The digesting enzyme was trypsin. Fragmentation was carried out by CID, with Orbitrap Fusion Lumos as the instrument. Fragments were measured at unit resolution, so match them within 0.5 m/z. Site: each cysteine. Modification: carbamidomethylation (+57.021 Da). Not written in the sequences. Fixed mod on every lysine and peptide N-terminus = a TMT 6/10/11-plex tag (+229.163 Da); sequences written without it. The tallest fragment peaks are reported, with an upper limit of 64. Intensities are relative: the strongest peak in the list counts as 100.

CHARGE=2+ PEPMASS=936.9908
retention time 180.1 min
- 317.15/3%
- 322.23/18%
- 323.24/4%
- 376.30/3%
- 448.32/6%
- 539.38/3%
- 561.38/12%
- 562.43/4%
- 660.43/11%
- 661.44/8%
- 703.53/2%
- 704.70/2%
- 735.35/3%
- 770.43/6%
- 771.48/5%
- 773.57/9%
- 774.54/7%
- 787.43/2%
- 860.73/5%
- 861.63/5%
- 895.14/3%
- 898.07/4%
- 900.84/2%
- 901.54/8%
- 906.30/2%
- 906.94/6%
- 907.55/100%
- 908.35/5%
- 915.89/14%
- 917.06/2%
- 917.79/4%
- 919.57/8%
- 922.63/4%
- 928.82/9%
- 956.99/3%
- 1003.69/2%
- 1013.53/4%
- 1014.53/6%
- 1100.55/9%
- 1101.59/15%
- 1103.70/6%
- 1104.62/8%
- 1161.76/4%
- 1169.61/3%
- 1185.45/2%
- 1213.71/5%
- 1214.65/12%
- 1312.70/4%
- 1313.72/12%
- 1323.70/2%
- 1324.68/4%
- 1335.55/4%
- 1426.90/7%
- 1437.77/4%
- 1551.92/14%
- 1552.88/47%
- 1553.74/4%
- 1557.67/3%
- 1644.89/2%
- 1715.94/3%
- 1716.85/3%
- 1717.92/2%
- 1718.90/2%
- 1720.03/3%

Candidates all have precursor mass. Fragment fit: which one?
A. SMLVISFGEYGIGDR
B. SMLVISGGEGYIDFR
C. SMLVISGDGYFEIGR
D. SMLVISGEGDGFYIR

Option B. Matches among the b and y ions: 10 for A, 16 for B, 11 for C and 13 for D.

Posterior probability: 0.99
Ions assigned: 322.23 is y2, 770.43 is y6, 1013.53 is y9, 1100.55 is y10, 1213.71 is y11, 1312.70 is y12, 317.15 is b1, 448.32 is b2, 561.38 is b3, 660.43 is b4, 773.57 is b5, 1103.70 is b9, 1323.70 is b11, 1551.92 is b13, 928.82 is parent-NH3²⁺, 562.43 is b3 isotope